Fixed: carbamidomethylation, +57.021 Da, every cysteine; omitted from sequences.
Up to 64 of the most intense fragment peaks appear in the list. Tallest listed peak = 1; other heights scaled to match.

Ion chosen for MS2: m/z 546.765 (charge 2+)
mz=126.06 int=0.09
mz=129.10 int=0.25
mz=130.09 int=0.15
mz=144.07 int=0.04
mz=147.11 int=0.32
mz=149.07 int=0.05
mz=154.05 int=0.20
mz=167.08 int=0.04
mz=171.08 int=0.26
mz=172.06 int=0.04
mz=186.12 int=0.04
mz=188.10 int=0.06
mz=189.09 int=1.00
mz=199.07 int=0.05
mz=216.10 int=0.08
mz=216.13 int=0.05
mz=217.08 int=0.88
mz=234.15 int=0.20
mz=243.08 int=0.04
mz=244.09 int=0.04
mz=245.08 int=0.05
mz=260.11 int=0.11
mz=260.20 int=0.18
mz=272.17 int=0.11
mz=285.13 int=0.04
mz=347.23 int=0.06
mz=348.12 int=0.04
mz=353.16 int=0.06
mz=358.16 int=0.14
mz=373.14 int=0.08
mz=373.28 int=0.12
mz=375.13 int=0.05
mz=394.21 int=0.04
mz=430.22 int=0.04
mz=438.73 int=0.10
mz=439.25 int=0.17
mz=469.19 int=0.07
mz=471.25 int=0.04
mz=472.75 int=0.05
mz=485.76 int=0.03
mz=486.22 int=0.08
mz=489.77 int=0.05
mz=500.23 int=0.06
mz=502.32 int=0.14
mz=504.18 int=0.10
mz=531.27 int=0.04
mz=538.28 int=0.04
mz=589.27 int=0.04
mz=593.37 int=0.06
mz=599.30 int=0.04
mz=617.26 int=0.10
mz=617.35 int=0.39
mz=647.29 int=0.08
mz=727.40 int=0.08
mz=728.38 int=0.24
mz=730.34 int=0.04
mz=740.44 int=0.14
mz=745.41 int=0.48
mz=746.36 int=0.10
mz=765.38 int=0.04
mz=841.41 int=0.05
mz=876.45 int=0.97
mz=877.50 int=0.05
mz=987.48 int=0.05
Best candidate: SEMQDELLK [0.99]
Modified residues: none | Explained intensity: 70% | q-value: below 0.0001 | Protein: L-proline glycine betaine ABC transport system ATP-binding protein ProV (proV, A0AA86AJD5) | Organism: Sulfurospirillum multivorans | Measured neutral mass: 1091.515 Da | Stretches of unproven order: S1-E2
Peak assignments:
mz=126.06 int=0.09 [unknown]
mz=129.10 int=0.25 [y1-18]
mz=130.09 int=0.15 [y1-17]
mz=144.07 int=0.04 [unknown]
mz=147.11 int=0.32 [y1]
mz=149.07 int=0.05 [unknown]
mz=154.05 int=0.20 [unknown]
mz=167.08 int=0.04 [unknown]
mz=171.08 int=0.26 [unknown]
mz=172.06 int=0.04 [unknown]
mz=186.12 int=0.04 [unknown]
mz=188.10 int=0.06 [unknown]
mz=189.09 int=1.00 [a2]
mz=199.07 int=0.05 [b2-18]
mz=216.10 int=0.08 [internal QD-28]
mz=216.13 int=0.05 [unknown]
mz=217.08 int=0.88 [b2]
mz=234.15 int=0.20 [unknown]
mz=243.08 int=0.04 [unknown]
mz=244.09 int=0.04 [internal QD]
mz=245.08 int=0.05 [internal DE]
mz=260.11 int=0.11 [internal MQ]
mz=260.20 int=0.18 [y2]
mz=272.17 int=0.11 [unknown]
mz=285.13 int=0.04 [unknown]
mz=347.23 int=0.06 [unknown]
mz=348.12 int=0.04 [b3]
mz=353.16 int=0.06 [unknown]
mz=358.16 int=0.14 [internal DEL]
mz=373.14 int=0.08 [internal QDE]
mz=373.28 int=0.12 [y3]
mz=375.13 int=0.05 [internal MQD]
mz=394.21 int=0.04 [unknown]
mz=430.22 int=0.04 [y7-17^2]
mz=438.73 int=0.10 [y7^2]
mz=439.25 int=0.17 [unknown]
mz=469.19 int=0.07 [unknown]
mz=471.25 int=0.04 [internal DELL]
mz=472.75 int=0.05 [unknown]
mz=485.76 int=0.03 [unknown]
mz=486.22 int=0.08 [internal QDEL]
mz=489.77 int=0.05 [unknown]
mz=500.23 int=0.06 [unknown]
mz=502.32 int=0.14 [y4]
mz=504.18 int=0.10 [internal EMQD]
mz=531.27 int=0.04 [unknown]
mz=538.28 int=0.04 [unknown]
mz=589.27 int=0.04 [unknown]
mz=593.37 int=0.06 [unknown]
mz=599.30 int=0.04 [unknown]
mz=617.26 int=0.10 [unknown]
mz=617.35 int=0.39 [y5]
mz=647.29 int=0.08 [unknown]
mz=727.40 int=0.08 [y6-18]
mz=728.38 int=0.24 [y6-17]
mz=730.34 int=0.04 [unknown]
mz=740.44 int=0.14 [unknown]
mz=745.41 int=0.48 [y6]
mz=746.36 int=0.10 [unknown]
mz=765.38 int=0.04 [unknown]
mz=841.41 int=0.05 [unknown]
mz=876.45 int=0.97 [y7]
mz=877.50 int=0.05 [unknown]
mz=987.48 int=0.05 [y8-18]

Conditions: The study covers Sulfurospirillum multivorans and Sulfurospirillum cavolei NBRC 109482. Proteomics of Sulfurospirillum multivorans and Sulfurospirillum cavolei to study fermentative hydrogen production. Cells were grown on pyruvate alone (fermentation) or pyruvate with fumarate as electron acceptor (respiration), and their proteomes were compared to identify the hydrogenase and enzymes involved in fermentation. The sample: material: cells; extract: crude extract, short SDS gel cleanup. Proteins were subjected to digestion with trypsin. Instrument: Orbitrap Fusion, HCD.